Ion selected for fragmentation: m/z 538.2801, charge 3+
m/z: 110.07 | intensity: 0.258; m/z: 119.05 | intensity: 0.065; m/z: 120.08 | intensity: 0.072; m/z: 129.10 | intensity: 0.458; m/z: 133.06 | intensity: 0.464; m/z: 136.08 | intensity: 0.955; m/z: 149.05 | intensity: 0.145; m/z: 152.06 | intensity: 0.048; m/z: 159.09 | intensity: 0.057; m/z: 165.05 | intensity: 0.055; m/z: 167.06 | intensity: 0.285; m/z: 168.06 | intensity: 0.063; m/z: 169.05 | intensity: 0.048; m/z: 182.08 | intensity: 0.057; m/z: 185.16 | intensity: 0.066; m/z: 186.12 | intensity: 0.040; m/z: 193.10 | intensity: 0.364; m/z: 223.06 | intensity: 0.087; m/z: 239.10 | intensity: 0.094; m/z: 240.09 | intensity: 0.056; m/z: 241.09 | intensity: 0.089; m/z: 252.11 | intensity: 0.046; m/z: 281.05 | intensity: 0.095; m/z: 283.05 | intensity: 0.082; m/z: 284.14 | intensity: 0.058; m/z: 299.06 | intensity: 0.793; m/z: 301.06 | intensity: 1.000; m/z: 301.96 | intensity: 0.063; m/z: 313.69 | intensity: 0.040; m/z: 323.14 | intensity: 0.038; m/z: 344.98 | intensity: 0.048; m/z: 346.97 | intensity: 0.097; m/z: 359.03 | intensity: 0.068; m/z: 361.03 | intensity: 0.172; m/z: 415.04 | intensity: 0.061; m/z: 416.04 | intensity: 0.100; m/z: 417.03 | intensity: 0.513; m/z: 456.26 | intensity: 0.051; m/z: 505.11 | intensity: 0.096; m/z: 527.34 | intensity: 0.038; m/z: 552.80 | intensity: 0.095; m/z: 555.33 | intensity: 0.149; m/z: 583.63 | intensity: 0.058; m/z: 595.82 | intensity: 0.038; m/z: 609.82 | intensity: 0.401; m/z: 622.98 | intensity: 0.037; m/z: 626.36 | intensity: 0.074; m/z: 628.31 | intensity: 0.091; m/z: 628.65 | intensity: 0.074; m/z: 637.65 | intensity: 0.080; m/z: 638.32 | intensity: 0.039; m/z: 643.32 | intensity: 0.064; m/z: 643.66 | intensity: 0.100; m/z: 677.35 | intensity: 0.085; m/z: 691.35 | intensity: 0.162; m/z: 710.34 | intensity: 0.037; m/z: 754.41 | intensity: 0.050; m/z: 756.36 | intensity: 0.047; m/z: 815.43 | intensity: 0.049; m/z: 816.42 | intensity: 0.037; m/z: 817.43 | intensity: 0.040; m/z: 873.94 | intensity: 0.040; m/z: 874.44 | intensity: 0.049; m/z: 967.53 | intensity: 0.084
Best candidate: KGGVNVAAGAAAHNYVN
Confidence in the match: 0.99
Modifications: none
Calculated monoisotopic mass: 1611.8118 Da
Share of listed intensity explained: 31%
Bonds covered: 10 of 16
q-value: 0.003
Residues whose order the peaks leave open: K1-G2, G3-N5, A8-G9
What each peak is: {"y1": 133.06, "b2": 186.12, "b5": 456.26, "b6": 555.33, "b7": 626.36, "b7++": 313.69, "b9": 754.41, "b12": 967.53, "b13++": 552.80, "b14++": 609.82, "b15++": 691.35, "int AHN": 323.14, "imm. H": 110.07, "imm. Y": 136.08}

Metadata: Proteolysis was carried out with trypsin. Mass spectrometer: Q Exactive. Fragmentation method: HCD.